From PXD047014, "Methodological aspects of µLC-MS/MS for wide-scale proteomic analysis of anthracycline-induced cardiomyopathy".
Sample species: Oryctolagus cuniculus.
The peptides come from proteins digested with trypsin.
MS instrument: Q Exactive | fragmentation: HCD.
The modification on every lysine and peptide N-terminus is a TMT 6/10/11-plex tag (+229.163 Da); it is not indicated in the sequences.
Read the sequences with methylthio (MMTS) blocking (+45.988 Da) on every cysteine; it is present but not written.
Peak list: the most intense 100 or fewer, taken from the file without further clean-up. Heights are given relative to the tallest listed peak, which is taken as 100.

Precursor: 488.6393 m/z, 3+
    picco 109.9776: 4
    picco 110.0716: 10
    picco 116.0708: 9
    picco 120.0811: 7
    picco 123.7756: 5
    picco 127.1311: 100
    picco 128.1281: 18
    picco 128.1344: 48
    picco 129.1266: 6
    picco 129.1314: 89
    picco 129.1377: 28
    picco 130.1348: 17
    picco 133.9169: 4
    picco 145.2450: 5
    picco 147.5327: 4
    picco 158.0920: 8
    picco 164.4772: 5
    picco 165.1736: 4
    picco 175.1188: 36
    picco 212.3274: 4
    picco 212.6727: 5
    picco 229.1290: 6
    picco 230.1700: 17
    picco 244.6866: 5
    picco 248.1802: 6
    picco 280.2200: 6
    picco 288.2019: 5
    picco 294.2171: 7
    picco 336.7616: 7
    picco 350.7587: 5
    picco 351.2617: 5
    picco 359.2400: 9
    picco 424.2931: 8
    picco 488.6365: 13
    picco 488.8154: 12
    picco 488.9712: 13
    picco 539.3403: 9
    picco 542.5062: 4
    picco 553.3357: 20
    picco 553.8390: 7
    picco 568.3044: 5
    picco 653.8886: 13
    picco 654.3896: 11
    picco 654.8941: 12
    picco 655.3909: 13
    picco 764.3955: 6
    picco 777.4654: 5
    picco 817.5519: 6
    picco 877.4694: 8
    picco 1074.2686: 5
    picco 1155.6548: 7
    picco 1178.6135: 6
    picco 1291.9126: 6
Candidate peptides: {"KLFEELAR": "95%"}
Chemical formula: C62[13C]8H116N14[15N]2O17 | Calculated monoisotopic mass: 1462.8913 Da | Backbone bonds with an ion: 5 of 7 | Precursor neutral mass: 1462.896 Da | Order not shown by the fragments: L6-A7
Fragment matches:
mz,ion
127.1311,reporter ion
129.1314,reporter ion
128.1344,reporter ion
175.1188,y1
129.1377,reporter ion
553.3357,b5++
128.1281,reporter ion
130.1348,reporter ion
230.1700,cleaved tag
488.6365,precursor+++
488.9712,precursor+++ isotope
359.2400,y3
877.4694,y7
158.0920,y1-NH3
424.2931,b3++
553.8390,b5++ isotope
120.0811,imm. F
294.2171,b1++
229.1290,y2-NH3
764.3955,y6
129.1266,reporter ion
350.7587,b2++
351.2617,b2++ isotope